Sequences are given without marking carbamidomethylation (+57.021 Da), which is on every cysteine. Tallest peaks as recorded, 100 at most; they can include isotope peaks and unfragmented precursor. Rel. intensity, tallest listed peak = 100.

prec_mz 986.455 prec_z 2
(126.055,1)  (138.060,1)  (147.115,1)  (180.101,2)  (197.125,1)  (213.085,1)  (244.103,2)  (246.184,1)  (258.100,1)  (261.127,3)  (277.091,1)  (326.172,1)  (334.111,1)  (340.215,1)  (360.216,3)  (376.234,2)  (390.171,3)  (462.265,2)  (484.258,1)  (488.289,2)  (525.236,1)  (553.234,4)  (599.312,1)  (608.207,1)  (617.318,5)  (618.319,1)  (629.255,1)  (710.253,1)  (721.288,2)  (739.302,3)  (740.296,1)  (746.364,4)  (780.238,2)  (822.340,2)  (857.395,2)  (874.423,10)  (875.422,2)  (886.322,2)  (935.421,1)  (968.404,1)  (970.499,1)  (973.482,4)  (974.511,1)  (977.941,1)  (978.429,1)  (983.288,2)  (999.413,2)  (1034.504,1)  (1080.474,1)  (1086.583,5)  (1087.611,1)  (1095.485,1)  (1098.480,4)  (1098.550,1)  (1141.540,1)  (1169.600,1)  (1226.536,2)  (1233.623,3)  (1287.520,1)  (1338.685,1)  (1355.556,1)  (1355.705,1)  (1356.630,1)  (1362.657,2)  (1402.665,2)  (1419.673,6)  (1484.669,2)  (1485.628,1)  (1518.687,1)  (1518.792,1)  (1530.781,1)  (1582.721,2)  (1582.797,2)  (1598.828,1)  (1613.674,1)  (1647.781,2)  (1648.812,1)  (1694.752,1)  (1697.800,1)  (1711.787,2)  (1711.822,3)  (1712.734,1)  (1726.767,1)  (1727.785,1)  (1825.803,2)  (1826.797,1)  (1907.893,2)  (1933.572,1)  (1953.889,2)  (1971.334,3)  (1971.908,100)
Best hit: LM(ox)EYGNM(diox)LVQEQQNVK (doubtful, 35%)
Fragment ions: 147.115 (y1), 246.184 (y2), 261.127 (b2), 326.172 (b3-CH4SO), 390.171 (b3), 488.289 (y4), 525.236 (a4), 553.234 (b4), 599.312 (y5-NH3), 977.941 (prec-NH3^2), 1362.657 (y11), 1402.665 (y12-NH3), 1419.673 (y12), 1484.669 (b12), 1694.752 (y14-NH3), 1711.787 (y14), 1726.767 (b14), 1727.785 (b14+i), 1825.803 (b15), 1826.797 (b15+i), 1971.908 (prec)

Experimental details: Enzyme: trypsin. These spectra were measured on TripleTOF 5600.